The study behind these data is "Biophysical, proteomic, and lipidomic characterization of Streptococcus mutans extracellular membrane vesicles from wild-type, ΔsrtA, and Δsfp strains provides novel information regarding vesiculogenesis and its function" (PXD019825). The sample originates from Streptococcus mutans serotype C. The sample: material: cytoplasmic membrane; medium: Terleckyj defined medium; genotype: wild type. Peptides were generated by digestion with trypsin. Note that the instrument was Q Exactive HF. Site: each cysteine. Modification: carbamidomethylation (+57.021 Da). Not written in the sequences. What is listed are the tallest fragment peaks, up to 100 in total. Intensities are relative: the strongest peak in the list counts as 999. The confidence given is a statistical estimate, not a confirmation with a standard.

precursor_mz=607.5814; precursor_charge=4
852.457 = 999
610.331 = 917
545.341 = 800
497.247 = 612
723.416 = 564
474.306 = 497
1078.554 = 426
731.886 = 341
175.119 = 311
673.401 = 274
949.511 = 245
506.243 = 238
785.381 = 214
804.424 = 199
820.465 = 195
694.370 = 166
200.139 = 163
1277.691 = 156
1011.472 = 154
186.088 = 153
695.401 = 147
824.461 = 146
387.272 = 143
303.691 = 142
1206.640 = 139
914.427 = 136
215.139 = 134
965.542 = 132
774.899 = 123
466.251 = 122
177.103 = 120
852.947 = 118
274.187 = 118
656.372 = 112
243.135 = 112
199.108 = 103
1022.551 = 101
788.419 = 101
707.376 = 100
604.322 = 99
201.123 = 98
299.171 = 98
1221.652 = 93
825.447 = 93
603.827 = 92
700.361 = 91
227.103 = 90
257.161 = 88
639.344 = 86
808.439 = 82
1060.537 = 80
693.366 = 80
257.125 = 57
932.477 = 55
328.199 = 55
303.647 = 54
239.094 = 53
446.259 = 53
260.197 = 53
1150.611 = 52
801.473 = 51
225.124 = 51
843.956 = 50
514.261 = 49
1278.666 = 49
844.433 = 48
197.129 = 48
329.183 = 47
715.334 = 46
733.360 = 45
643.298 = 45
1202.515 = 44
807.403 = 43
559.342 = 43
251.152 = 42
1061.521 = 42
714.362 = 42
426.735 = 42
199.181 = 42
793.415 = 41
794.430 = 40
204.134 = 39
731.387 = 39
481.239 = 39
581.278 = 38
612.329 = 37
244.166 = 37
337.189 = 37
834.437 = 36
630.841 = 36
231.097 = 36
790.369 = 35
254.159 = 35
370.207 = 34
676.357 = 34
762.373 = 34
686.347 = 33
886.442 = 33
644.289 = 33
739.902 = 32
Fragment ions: 175.119 is y1 | 274.187 is y2 | 387.272 is y3 | 474.306 is y4 | 545.341 is y5 | 673.401 is y6 | 820.465 is y7 | 949.511 is y8 | 1078.554 is y9 | 1206.640 is y10 | 603.827 is y10 2+ | 1277.691 is y11 | 639.344 is y11 2+ | 731.886 is y13 2+ | 852.947 is y15 2+ | 254.159 is b2 | 497.247 is b4 | 610.331 is b5 | 723.416 is b6 | 852.457 is b7 | 426.735 is b7 2+ | 965.542 is b8 | 1150.611 is b10 | 1221.652 is b11 | 739.902 is b13 2+ | 804.424 is b14 2+ | 257.161 is y2-NH3 | 656.372 is y6-NH3 | 328.199 is y6-H2O 2+ | 932.477 is y8-NH3 | 466.251 is y8-H2O 2+ | 1060.537 is y9-H2O | 1061.521 is y9-NH3 | 694.370 is y12-H2O 2+ | 844.433 is y15-NH3 2+ | 834.437 is b7-H2O | 731.387 is b13-NH3 2+ | 824.461 is a7 | 186.088 is int(GQ) | 200.139 is int(AK) | 201.123 is int(SL) | 215.139 is int(IE-CO) | 225.124 is int(IE-H2O) | 243.135 is int(IE) | 257.125 is int(GQA) | 299.171 is int(LGQ) | 329.183 is int(AKE) | 370.207 is int(LGQA)
Peptide candidates:
  RPQDLIELGQAKEEFQASLVR	99%
Molecular formula: C106H175N31O34
Theoretical neutral mass: 2426.2918 Da
Error: +1.9 ppm
Share of listed intensity explained: 72%
Bond coverage: 17 of 20
Protein match: Aconitate hydratase A (acn, Q59938)
Protein positions: 370-390
Order not shown by the fragments: R1-P2, Q3-D4, G9-Q10
Likely co-fragmented peptide: KQEEEAATEADPTEVELLADIK/4 at m/z 608.05, with 260.197 is y2 | 446.259 is y4 | 559.342 is y5 | 644.289 is b5 | 801.473 is y7 | 1202.515 is b11